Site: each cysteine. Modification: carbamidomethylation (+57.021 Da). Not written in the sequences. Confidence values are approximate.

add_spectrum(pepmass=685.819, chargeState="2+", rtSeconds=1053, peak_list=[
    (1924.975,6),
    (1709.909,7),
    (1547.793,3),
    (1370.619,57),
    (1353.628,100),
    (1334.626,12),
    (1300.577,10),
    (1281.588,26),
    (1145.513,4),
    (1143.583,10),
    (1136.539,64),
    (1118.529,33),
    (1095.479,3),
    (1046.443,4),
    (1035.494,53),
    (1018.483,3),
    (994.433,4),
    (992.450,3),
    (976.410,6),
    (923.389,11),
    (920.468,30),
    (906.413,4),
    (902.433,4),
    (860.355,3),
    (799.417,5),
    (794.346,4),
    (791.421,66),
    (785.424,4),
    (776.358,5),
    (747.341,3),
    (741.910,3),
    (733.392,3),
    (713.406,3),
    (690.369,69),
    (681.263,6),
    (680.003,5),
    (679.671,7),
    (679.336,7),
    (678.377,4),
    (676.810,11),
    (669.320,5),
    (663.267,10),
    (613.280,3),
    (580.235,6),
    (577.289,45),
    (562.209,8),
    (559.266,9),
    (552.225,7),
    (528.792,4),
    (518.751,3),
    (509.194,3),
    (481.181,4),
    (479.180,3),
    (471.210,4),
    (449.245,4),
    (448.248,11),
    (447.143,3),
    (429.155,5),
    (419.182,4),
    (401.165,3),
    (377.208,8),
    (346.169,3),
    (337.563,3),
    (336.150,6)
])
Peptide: AYTDETLEATTR, probability 0.99
Mods: none
Cleavages seen: 9 of 11
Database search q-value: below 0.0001
Protein match: TATA-binding protein interacting (TIP20) domain-containing protein (PDIGIT_LOCUS14355, A0A9W4UUV6)
Residues: 348-359
Protein's organism: Periconia digitata
Precursor neutral mass: 1369.623 Da
Order not shown by the fragments: A1-Y2, T11-R12
Peak assignments: b3 (336.150), y3 (377.208), y4 (448.248), a5 (552.225), b5-18 (562.209), y5 (577.289), b5 (580.235), b6-18 (663.267), precursor-18(2+) (676.810), b6 (681.263), y6 (690.369), b7-18 (776.358), y7 (791.421), b7 (794.346), y8-18 (902.433), y8 (920.468), b8 (923.389), b9-18 (976.410), b9 (994.433), y9-17 (1018.483), y9 (1035.494), b10 (1095.479), y10-18 (1118.529), y10 (1136.539), y11-18 (1281.588)

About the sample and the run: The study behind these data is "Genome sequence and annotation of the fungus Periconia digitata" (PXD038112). The sample derives from Periconia digitata. The sample: strain: Y3 (CNCM I-4278); material: mycelium. Digestion protease: trypsin. What were the spectra measured on? timsTOF Pro.